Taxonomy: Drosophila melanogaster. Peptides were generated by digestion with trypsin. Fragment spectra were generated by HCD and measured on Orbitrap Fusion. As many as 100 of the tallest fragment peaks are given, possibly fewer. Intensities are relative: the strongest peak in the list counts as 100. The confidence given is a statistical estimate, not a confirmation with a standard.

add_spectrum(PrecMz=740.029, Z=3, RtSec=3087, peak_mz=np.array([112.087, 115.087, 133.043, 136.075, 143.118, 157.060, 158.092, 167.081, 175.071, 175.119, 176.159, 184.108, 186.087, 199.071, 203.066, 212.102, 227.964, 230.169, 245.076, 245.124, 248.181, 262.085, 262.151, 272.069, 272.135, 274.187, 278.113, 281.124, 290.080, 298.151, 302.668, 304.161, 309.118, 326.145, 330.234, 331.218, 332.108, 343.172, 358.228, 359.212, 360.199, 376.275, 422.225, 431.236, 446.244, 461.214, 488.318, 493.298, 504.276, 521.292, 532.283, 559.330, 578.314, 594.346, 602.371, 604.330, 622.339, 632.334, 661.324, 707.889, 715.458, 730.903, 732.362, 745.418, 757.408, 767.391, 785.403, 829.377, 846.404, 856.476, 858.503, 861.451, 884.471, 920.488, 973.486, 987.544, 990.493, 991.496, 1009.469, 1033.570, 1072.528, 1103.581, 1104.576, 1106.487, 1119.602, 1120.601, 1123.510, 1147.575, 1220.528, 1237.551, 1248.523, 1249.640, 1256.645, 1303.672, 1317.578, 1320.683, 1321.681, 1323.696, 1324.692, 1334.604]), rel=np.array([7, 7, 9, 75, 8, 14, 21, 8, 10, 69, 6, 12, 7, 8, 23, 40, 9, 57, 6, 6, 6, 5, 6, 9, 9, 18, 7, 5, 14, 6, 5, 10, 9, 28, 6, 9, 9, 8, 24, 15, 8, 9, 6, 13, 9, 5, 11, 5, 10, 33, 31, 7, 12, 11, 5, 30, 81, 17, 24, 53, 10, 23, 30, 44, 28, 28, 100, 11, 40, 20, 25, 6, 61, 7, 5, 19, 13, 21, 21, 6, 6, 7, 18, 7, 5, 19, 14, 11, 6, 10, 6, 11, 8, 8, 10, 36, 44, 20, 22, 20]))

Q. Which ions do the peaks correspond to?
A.
m/z 112.087: Imm-R-NH3
m/z 136.075: Imm-Y
m/z 158.092: y1-NH3
m/z 175.119: y1
m/z 184.108: internal PN-CO
m/z 186.087: internal NA
m/z 212.102: internal PN
m/z 230.169: cleaved tag
m/z 272.135: y2-NH3
m/z 278.113: internal NY
m/z 326.145: internal PNN
m/z 330.234: a1
m/z 343.172: y3-NH3
m/z 358.228: b1
m/z 360.199: y3
m/z 431.236: y4
m/z 493.298: a2
m/z 521.292: b2
m/z 532.283: y5
m/z 594.346: a3
m/z 604.330: b3-H2O
m/z 622.339: b3
m/z 661.324: y6
m/z 732.362: y7
m/z 757.408: a4
m/z 767.391: b4-H2O
m/z 785.403: b4
m/z 829.377: y8-NH3
m/z 846.404: y8
m/z 856.476: a5
m/z 884.471: b5
m/z 1009.469: y9
m/z 1106.487: y10-NH3
m/z 1123.510: y10
m/z 1220.528: y11-NH3
m/z 1237.551: y11
m/z 1317.578: y12-NH3
m/z 1334.604: y12

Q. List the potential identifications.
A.
1. (tmt)-QYTYVPNNYNAETAANR: 0.99

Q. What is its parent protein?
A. Isoform Larval muscle of Alpha-actinin, sarcomeric (Actn, P18091-3), residues 270 to 286.